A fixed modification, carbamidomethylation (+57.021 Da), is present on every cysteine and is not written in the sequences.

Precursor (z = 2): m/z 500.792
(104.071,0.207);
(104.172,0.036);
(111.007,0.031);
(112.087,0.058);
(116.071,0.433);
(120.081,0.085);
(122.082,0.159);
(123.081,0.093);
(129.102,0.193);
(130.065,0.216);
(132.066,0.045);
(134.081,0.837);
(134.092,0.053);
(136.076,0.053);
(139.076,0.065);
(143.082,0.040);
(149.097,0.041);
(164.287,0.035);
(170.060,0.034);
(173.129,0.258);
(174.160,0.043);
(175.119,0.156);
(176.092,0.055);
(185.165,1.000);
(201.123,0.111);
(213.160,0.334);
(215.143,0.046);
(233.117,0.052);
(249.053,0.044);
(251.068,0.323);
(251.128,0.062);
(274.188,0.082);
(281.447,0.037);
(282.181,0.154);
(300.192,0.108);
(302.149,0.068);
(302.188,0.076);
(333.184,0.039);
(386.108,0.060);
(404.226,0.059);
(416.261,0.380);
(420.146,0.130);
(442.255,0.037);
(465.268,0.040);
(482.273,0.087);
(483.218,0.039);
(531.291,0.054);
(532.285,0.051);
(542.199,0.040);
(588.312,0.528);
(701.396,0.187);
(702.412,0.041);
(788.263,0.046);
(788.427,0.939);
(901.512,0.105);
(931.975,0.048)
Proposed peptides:
- VLSIGDGIAR [confident]
Molecular formula: C43H77N13O14
Theoretical neutral mass: 999.5713 Da
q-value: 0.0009
Labelled peaks:
(104.071,0.207) [n/a];
(104.172,0.036) [n/a];
(111.007,0.031) [n/a];
(112.087,0.058) [immonium R-NH3];
(116.071,0.433) [n/a];
(120.081,0.085) [n/a];
(122.082,0.159) [n/a];
(123.081,0.093) [n/a];
(129.102,0.193) [n/a];
(130.065,0.216) [n/a];
(132.066,0.045) [n/a];
(134.081,0.837) [n/a];
(134.092,0.053) [n/a];
(136.076,0.053) [n/a];
(139.076,0.065) [n/a];
(143.082,0.040) [n/a];
(149.097,0.041) [n/a];
(164.287,0.035) [n/a];
(170.060,0.034) [n/a];
(173.129,0.258) [LS-CO internal];
(174.160,0.043) [n/a];
(175.119,0.156) [y1];
(176.092,0.055) [n/a];
(185.165,1.000) [a2];
(201.123,0.111) [LS internal];
(213.160,0.334) [b2];
(215.143,0.046) [n/a];
(233.117,0.052) [n/a];
(249.053,0.044) [n/a];
(251.068,0.323) [n/a];
(251.128,0.062) [n/a];
(274.188,0.082) [n/a];
(281.447,0.037) [n/a];
(282.181,0.154) [b3-H2O];
(300.192,0.108) [b3];
(302.149,0.068) [n/a];
(302.188,0.076) [n/a];
(333.184,0.039) [n/a];
(386.108,0.060) [n/a];
(404.226,0.059) [n/a];
(416.261,0.380) [y4];
(420.146,0.130) [n/a];
(442.255,0.037) [y9-H2O^2];
(465.268,0.040) [n/a];
(482.273,0.087) [n/a];
(483.218,0.039) [n/a];
(531.291,0.054) [y5];
(532.285,0.051) [n/a];
(542.199,0.040) [n/a];
(588.312,0.528) [y6];
(701.396,0.187) [y7];
(702.412,0.041) [n/a];
(788.263,0.046) [n/a];
(788.427,0.939) [y8];
(901.512,0.105) [y9];
(931.975,0.048) [n/a]

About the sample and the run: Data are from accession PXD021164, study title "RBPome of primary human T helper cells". Sample source (organism): Homo sapiens. Sample conditions: material: CD4+ T helper cells (TH0 culture); treatment: no UV crosslinking; extract: oligo-dT RNA interactome capture eluate, RNase treated. Digested with trypsin. Mass spectrometer Q Exactive HF, fragmentation HCD.